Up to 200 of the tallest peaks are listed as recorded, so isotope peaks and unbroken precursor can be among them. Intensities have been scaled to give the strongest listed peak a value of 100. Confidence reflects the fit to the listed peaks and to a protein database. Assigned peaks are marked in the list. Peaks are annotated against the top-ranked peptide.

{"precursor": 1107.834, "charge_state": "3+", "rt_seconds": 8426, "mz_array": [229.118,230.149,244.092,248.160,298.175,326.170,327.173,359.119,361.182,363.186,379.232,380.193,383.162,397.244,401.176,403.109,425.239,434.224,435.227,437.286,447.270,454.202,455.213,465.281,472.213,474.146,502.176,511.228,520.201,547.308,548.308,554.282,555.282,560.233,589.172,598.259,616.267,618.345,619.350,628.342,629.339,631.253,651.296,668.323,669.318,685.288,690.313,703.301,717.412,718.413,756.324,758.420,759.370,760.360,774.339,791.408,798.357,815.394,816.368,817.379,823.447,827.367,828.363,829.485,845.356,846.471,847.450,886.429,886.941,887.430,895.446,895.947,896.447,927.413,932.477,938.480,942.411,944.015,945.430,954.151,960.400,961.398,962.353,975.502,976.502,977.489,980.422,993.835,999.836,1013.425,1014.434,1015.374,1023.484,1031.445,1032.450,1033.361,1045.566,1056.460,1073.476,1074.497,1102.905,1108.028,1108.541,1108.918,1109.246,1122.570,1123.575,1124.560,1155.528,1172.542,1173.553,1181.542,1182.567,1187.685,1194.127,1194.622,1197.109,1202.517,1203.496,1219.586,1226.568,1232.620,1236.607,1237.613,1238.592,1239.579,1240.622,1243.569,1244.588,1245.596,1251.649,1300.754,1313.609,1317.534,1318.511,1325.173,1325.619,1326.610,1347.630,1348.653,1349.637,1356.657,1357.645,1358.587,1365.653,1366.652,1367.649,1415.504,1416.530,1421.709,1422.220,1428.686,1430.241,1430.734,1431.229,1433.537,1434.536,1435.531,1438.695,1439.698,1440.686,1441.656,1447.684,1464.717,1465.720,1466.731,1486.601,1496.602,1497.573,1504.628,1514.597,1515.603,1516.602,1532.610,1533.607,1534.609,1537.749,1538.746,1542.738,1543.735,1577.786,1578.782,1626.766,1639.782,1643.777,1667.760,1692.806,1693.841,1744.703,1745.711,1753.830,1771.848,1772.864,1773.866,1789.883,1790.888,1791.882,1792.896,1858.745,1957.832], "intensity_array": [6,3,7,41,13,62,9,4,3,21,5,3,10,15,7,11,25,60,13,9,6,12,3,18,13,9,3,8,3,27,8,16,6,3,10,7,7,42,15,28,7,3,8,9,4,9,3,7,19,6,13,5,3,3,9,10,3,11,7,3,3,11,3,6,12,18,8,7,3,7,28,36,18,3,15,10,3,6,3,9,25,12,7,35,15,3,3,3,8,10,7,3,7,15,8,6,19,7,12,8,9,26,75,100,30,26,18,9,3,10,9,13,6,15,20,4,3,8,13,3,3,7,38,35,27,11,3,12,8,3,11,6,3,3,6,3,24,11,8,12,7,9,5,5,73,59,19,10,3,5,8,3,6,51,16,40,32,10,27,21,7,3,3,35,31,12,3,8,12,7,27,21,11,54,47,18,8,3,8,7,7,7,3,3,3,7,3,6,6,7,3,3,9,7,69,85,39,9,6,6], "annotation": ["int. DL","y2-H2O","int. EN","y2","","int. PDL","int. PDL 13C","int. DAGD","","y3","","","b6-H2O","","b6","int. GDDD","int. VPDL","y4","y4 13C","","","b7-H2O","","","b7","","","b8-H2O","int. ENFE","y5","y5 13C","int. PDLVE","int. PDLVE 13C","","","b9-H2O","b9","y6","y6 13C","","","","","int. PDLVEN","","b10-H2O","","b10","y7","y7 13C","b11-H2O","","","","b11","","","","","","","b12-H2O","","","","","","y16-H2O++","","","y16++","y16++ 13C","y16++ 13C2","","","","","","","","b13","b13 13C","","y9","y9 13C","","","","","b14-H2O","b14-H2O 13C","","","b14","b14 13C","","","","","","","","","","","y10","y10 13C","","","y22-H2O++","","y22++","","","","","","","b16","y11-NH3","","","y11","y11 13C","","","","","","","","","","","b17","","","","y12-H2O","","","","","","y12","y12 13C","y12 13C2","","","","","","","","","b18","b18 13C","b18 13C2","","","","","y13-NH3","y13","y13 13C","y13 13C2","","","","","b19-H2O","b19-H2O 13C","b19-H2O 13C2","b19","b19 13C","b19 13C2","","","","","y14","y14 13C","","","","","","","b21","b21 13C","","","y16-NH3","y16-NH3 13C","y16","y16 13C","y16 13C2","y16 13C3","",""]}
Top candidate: SGAGGAAGSSAADAGDDDVPDLVENFEEVAIADTK (confident)
Modified residues: none
Share of listed intensity explained: 59%
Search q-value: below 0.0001
From protein: Transcription factor BTF3 (bic, Q7KM15)
Location: 124-158
Protein's organism: Drosophila melanogaster
Precursor neutral mass: 3320.480 Da
Order taken from the database: S1-A6, G8-S9, A12-D13, G15-D16, P20-D21, T34-K35

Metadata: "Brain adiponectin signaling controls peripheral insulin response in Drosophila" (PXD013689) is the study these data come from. The biological source of the sample is Drosophila melanogaster. Conditions of this sample: material: whole larvae lysate; extract: anti-Myc immunoprecipitation. Proteins were digested with trypsin. What were the spectra measured on? Q Exactive.